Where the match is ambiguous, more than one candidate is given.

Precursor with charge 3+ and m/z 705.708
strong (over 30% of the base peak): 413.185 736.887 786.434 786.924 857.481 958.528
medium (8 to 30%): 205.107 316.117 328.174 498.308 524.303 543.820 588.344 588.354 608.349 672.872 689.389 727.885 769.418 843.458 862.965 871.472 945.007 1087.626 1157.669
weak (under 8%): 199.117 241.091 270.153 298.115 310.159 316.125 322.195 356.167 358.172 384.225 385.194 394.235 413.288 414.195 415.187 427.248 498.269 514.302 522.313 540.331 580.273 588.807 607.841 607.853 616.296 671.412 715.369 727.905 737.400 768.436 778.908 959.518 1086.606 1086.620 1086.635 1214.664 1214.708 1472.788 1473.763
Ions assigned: 384.225 = int. PTGK | 413.185 = b4-H2O | 514.302 = y4-NH3 | 543.820 = y10^2 | 588.344 = y5 | 607.841 = y12^2 | 689.389 = y6 | 727.885 = y14-H2O^2 | 736.887 = y14^2 | 768.436 = y7-H2O | 769.418 = y7-NH3 | 786.434 = y7 | 857.481 = y8 | 862.965 = y17-NH3^2 | 871.472 = y17^2 | 945.007 = y18^2 | 958.528 = y9 | 1086.620 = y10 | 1157.669 = y11 | 1214.664 = y12 | 1472.788 = y14
Suggested sequence: EPFGLVEEGAKTAPTGKRID
Certainty: 99%
Mods: none; Theoretical neutral mass: 2114.1008 Da; Bonds covered: 11 of 19; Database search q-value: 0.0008; Order taken from the database: E1-P2, G4-V6, G16-D20

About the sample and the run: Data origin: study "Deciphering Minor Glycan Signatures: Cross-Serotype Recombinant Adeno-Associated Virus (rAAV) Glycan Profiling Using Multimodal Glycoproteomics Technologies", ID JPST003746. rAAV preparations enriched with Urtica dioica lectin at protein level, optionally Asp-N digested and glycopeptides re-enriched with UDA; LC-MS/MS on timsTOF fleX for glycopeptide identification. Sample details: organism: adeno-associated virus (recombinant vector); strain: AAV serotype 5; material: purified recombinant AAV vector preparation. Enzymatic digestion was performed using Asp-N. The peptides were measured on timsTOF fleX MALDI-2.